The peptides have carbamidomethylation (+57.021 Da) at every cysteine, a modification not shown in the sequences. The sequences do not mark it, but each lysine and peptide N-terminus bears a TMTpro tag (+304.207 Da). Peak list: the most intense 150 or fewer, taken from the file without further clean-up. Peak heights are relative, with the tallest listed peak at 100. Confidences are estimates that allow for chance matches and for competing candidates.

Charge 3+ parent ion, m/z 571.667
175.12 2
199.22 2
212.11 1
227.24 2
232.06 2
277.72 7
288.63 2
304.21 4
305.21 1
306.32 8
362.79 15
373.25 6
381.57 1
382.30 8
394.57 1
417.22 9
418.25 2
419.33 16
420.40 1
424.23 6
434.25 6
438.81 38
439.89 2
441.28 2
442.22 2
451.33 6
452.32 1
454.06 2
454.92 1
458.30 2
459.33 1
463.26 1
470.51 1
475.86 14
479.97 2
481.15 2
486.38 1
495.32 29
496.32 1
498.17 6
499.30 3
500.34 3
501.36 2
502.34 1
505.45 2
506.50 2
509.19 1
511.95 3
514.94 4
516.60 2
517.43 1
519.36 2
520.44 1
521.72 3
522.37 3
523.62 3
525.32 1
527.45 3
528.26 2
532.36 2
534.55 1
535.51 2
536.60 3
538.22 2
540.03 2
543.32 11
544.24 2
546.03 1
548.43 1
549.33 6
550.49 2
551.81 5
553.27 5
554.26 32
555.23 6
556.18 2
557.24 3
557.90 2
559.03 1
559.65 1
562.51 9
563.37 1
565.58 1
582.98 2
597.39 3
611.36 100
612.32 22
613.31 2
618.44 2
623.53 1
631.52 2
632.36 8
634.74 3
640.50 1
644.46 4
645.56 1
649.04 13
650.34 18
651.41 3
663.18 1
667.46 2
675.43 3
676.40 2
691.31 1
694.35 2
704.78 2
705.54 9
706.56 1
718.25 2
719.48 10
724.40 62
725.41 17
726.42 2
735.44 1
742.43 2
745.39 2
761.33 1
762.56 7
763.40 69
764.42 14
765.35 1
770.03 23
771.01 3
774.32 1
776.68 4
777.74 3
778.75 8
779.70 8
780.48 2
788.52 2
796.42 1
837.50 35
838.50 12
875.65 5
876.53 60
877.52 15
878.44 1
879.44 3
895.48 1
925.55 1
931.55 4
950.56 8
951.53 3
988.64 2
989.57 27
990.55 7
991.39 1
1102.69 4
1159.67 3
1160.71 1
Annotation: y2 = 304.21; y5 2+ = 306.32; y6 2+ = 362.79; b4 2+ = 382.30; y3 = 417.22; y3 isotope = 418.25; y7 2+ = 419.33; b1 = 434.25; b5 2+ = 438.81; y8 2+ = 475.86; b6 2+ = 495.32; y9 2+ = 532.36; b7-H2O 2+ or b7-NH3 2+ = 543.32; b2 = 549.33; b2 isotope = 550.49; b7 2+ = 551.81; y4 = 554.26; y4 isotope = 555.23; y10 2+ = 582.98; y5 = 611.36; y5 isotope = 612.32; b9 2+ = 649.04; b3 = 650.34; b3 isotope = 651.41; b10 2+ = 705.54; y6 = 724.40; y6 isotope = 725.41; b4-H2O = 745.39; b4 = 763.40; b4 isotope = 764.42; b11 2+ = 770.03; y7 = 837.50; y7 isotope = 838.50; b5 = 876.53; b5 isotope = 877.52; y8 = 950.56; y8 isotope = 951.53; b6 = 989.57; b6 isotope = 990.55; b7 = 1102.69; b8 = 1159.67; b8 isotope = 1160.71
Hits: {"EDTLLLIGHLER": "secure, 99%"}
PTMs: only the fixed ones | Bonds covered: 11 of 11 | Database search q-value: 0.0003 | Protein's organism: Homo sapiens | Order taken from the database: none

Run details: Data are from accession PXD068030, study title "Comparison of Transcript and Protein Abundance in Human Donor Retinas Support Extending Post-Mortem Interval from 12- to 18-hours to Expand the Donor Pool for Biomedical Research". Taxonomy: Homo sapiens. Peptides were produced with trypsin as the protease. Data were collected with CID fragmentation on Orbitrap Eclipse. The fragment scans are low resolution (about ±0.5 m/z).